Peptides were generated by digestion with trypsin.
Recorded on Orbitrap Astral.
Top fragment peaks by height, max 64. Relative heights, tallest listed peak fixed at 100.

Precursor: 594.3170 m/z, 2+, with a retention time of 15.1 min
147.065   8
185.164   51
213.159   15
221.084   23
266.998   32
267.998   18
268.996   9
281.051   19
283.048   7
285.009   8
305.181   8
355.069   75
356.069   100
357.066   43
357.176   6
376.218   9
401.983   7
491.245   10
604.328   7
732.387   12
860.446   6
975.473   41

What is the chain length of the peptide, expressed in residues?
11 residues in total.

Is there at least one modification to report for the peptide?
No.

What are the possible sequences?
VIDQQLDAGTK (secure, 99%)

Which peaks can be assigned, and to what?
305.18 y3 +GTK; 376.22 y4 +A; 491.25 y5 +D; 604.33 y6 +L; 732.39 y7 +Q; 860.45 y8 +Q; 975.47 y9 +D; 213.16 b2 +VI; 185.16 a2; 357.18 int IDQ

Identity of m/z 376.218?
The peak at m/z 376.218 is assigned to y4, which represents the last 4 residues (AGTK), charge 1+.

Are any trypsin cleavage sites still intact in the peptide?
None were missed.